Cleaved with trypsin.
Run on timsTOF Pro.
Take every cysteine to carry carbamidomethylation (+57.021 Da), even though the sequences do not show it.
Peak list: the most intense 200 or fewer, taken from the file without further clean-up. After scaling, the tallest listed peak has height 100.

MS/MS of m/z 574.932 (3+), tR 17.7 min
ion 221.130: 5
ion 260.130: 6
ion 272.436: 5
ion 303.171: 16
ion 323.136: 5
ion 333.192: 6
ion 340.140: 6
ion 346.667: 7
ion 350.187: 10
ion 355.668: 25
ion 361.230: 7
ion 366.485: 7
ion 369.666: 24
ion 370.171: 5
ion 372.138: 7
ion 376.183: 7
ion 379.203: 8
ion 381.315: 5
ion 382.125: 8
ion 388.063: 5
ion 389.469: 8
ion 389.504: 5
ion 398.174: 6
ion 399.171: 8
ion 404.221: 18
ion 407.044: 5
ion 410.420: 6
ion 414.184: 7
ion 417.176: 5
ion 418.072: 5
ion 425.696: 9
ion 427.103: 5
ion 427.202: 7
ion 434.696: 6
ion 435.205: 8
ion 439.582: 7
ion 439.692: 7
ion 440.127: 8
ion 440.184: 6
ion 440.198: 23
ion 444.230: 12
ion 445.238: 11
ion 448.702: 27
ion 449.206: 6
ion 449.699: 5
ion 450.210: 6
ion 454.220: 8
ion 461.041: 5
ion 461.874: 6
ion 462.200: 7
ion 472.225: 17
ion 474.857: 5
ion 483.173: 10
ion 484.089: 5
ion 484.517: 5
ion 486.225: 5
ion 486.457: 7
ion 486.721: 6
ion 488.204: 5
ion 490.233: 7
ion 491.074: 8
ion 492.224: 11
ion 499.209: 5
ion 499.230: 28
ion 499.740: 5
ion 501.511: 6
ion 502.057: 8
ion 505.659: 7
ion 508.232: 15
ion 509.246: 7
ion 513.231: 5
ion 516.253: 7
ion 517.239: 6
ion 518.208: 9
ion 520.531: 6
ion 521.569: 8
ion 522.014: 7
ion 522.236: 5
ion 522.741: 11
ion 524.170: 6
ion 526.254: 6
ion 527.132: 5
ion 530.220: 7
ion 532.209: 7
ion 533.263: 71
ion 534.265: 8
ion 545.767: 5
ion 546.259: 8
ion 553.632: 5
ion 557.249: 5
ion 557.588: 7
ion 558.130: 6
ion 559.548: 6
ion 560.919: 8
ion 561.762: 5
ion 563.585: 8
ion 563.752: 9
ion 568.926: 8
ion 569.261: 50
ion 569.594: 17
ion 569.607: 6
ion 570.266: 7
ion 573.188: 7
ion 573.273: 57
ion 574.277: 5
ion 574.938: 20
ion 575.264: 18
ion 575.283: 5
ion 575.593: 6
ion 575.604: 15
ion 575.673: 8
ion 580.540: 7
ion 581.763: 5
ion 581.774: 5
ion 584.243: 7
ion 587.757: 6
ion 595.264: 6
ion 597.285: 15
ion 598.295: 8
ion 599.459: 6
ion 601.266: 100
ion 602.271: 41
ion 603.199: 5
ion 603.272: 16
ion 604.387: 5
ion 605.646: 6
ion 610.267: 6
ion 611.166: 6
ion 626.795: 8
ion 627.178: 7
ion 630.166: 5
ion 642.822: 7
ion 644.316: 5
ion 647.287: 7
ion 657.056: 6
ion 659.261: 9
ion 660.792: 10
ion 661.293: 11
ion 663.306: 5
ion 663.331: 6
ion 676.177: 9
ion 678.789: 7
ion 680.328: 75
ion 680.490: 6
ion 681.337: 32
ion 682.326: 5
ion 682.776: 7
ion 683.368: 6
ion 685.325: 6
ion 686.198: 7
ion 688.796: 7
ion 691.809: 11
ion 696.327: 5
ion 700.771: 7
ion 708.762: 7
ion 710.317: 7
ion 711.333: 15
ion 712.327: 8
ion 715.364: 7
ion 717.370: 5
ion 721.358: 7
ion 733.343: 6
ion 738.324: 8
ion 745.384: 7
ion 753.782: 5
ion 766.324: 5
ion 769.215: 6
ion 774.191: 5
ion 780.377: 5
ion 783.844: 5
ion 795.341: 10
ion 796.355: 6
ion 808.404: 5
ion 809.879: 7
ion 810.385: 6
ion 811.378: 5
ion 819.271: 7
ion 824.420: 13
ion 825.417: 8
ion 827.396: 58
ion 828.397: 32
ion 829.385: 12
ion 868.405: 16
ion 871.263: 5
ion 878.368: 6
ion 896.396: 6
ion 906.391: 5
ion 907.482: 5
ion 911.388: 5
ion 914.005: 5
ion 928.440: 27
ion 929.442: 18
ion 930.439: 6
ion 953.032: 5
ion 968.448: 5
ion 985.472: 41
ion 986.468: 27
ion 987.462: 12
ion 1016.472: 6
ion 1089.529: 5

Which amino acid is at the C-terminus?
Arginine (R)

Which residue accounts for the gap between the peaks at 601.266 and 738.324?
Gap: 137.058 | Match: histidine (H) | Residue mass: 137.059

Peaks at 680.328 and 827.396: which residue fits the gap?
A difference of 147.068 is observed; it matches phenylalanine (F), residue mass 147.068.

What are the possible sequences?
RWEEHGTFFETQR
Match confidence: confident
Runners-up: nothing close

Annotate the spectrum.
| m/z | ion |
|---|---|
| 303.171 | y2+ |
| 369.666 | b5++ |
| 370.171 | b5++ M+1 |
| 398.174 | b6++ |
| 404.221 | y3+ |
| 439.692 | b7-H2O++ |
| 440.184 | b7-NH3++ |
| 444.230 | a3+ |
| 448.702 | b7++ |
| 449.206 | b7++ M+1 |
| 454.220 | b3-H2O+ |
| 472.225 | b3+ |
| 513.231 | b8-H2O++ |
| 522.236 | b8++ |
| 533.263 | y4+ |
| 534.265 | y4+ M+1 |
| 561.762 | y9++ |
| 568.926 | precursor-H2O+++ |
| 569.261 | precursor-NH3+++ |
| 569.594 | precursor-NH3+++ M+1 |
| 573.273 | a4+ |
| 574.277 | a4+ M+1 |
| 584.243 | b4-NH3+ |
| 601.266 | b4+ |
| 602.271 | b4+ M+1 |
| 603.272 | b4+ M+2 |
| 663.306 | y5-NH3+ |
| 680.328 | y5+ |
| 681.337 | y5+ M+1 |
| 738.324 | b5+ |
| 766.324 | b12-NH3++ |
| 783.844 | y12++ |
| 795.341 | b6+ |
| 827.396 | y6+ |
| 828.397 | y6+ M+1 |
| 896.396 | b7+ |
| 928.440 | y7+ |
| 929.442 | y7+ M+1 |
| 930.439 | y7+ M+2 |
| 968.448 | y8-NH3+ |
| 985.472 | y8+ |
| 986.468 | y8+ M+1 |

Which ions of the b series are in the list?
b3, b4, b5, b6, b7 and b8.

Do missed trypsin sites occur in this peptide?
The peptide has 1, after R1.